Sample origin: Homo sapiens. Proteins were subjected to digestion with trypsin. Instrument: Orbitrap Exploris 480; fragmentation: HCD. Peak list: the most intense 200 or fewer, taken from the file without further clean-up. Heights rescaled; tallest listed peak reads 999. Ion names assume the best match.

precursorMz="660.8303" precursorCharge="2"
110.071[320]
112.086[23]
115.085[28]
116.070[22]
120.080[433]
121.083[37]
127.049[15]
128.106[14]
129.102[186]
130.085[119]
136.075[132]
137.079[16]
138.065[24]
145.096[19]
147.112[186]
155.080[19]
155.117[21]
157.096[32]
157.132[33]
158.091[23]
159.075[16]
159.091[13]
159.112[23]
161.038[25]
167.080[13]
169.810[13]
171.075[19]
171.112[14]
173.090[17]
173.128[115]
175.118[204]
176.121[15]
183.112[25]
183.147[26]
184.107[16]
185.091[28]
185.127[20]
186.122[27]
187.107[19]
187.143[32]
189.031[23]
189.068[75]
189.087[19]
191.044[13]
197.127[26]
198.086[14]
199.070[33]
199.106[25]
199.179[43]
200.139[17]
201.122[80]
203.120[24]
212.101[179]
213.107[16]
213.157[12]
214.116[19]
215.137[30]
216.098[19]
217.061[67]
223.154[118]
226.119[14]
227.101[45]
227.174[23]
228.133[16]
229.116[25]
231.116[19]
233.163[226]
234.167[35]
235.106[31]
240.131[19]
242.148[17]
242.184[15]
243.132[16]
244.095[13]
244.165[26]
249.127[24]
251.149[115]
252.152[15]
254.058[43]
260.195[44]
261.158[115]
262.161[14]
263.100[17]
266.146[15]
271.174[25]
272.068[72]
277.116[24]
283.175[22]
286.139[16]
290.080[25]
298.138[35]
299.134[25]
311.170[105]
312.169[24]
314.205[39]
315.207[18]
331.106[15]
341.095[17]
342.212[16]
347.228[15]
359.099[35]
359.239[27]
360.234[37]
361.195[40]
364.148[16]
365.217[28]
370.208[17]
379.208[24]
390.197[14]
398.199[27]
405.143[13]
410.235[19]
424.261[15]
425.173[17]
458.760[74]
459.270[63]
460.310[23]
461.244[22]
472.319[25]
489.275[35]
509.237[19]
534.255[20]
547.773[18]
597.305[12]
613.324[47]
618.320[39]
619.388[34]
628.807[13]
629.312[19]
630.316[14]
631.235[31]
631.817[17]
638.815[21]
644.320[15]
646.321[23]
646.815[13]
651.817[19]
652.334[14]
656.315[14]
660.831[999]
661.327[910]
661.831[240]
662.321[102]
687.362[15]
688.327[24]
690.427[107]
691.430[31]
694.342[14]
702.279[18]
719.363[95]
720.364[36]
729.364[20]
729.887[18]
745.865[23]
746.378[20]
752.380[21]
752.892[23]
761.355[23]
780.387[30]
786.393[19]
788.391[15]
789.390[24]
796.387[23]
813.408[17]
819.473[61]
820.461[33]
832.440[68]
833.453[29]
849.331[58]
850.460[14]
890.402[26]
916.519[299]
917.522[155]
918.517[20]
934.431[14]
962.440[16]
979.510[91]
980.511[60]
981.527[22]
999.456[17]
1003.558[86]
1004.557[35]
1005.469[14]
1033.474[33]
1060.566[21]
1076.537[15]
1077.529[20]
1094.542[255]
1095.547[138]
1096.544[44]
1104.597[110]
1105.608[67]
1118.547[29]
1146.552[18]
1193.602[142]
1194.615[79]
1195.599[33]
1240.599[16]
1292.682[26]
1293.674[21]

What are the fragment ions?
175.118 → y1 +R
359.239 → y3 +AL
472.319 → y4 +L
619.388 → y5 +F
690.427 → y6 +A
819.473 → y7 +E
410.235 → y7²⁺
916.519 → y8 +P
458.760 → y8²⁺
1003.558 → y9 +S
1104.597 → y10 +T
217.061 → b2 +M[Oxidation]S[Dehydrated]
405.143 → b4 +TS
631.235 → b6 +PE
702.279 → b7 +A
849.331 → b8 +F
962.440 → b9 +L
1033.474 → b10 +A
1146.552 → b11 +L
158.091 → y1-NH3
271.174 → y2-NH3
342.212 → y3-NH3
189.068 → a2
934.431 → a9
1005.469 → a10
1118.547 → a11
651.817 → precursor-H2O²⁺
660.831 → precursor²⁺
286.139 → int(TSP)
298.138 → int(PEA)
112.086 → Imm-R-NH3
120.080 → Imm-F
121.083 → Imm-F iso1
176.121 → y1 iso1
661.327 → precursor²⁺ iso1
661.831 → precursor²⁺ iso2
691.430 → y6 iso1
917.522 → y8 iso1
918.517 → y8 iso2
1004.557 → y9 iso1
1105.608 → y10 iso1

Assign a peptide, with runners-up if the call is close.
M[Oxidation]S[Dehydrated]TSPEAFLALR
Assignment confidence: highly likely, 90%

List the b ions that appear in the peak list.
b2, b4, b6, b7, b8, b9, b10 and b11.